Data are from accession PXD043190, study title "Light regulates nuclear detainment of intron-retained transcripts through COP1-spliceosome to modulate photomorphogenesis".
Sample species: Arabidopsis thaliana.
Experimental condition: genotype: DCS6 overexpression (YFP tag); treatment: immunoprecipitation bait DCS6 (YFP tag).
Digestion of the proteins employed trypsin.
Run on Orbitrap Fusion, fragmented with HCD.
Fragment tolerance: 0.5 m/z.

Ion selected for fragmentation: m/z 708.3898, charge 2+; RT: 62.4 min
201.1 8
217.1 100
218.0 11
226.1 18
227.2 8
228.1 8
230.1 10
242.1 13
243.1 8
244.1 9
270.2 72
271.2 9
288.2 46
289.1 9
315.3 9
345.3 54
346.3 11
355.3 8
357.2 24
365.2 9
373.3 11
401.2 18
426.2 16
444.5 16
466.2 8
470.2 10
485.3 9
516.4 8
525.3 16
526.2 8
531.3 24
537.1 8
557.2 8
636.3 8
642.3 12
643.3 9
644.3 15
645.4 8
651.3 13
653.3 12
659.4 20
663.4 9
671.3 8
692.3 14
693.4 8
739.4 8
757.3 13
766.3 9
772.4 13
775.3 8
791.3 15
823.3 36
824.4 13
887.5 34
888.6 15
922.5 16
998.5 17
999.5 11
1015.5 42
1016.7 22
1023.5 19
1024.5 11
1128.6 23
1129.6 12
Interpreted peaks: [(217.1, "y2"), (345.3, "y3"), (531.3, "y5"), (659.4, "y6"), (772.4, "y7"), (887.5, "y8"), (1015.5, "y9"), (1128.6, "y10"), (288.2, "b3"), (401.2, "b4"), (644.3, "b6"), (757.3, "b7"), (642.3, "y6-NH3"), (998.5, "y9-NH3"), (270.2, "b3-H2O"), (739.4, "b7-H2O"), (373.3, "a4"), (444.5, "y8++ or y4"), (645.4, "b6 iso1"), (888.6, "y8 iso1"), (999.5, "y9-NH3 iso1"), (1016.7, "y9 iso1"), (1129.6, "y10 iso1")]
Peptide: SSLLQDIQSVKPT - almost certain, 99%
Calculated mass: 1414.7668 Da | Error: -1.2 ppm | Matched intensity: 56% | Bond coverage: 8 of 12 | Measured neutral mass: 1414.765 Da | Peptide ends: one end was not made by the enzyme